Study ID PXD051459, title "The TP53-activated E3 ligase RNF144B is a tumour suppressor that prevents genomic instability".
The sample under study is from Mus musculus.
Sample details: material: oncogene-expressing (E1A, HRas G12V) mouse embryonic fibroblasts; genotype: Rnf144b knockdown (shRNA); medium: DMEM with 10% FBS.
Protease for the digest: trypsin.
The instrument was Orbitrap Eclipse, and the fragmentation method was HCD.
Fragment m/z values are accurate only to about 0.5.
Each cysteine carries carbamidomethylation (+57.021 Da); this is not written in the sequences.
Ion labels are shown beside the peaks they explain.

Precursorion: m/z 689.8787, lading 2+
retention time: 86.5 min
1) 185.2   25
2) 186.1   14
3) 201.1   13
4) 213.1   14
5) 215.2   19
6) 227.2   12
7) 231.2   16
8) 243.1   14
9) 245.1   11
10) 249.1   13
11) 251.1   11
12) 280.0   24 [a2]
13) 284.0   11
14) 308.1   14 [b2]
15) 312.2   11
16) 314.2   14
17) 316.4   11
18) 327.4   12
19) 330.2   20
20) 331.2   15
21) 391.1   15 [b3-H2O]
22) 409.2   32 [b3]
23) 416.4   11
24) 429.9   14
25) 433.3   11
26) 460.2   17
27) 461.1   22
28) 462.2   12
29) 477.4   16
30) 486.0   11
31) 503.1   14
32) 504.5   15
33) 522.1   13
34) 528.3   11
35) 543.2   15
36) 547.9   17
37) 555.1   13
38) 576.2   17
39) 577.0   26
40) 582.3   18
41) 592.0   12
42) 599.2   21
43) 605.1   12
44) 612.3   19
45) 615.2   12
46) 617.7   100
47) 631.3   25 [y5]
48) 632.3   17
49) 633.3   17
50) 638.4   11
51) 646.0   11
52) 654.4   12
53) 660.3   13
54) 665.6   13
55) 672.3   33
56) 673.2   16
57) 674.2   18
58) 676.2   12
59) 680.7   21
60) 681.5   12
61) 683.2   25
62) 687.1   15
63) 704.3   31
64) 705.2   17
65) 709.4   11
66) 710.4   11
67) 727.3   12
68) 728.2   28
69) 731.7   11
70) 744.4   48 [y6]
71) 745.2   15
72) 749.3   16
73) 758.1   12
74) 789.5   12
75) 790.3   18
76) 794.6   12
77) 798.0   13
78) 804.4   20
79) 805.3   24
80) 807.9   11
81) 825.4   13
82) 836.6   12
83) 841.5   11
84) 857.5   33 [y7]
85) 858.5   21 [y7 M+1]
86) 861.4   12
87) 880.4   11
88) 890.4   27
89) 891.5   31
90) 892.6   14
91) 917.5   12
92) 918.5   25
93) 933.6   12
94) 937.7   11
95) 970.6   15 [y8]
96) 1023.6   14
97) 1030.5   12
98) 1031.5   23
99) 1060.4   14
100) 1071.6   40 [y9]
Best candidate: CFTLILQSLQR - 99%
Modified residues: only the fixed ones
Formula: C61H103N17O17S
Calculated monoisotopic mass: 1377.7439 Da
Precursor error: -0.7 ppm
Bonds covered: 5 of 10
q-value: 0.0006
Protein: Protein zwilch homolog (Zwilch, Q8R060)
Species: Mus musculus
Order not shown by the fragments: C1-F2, Q7-R11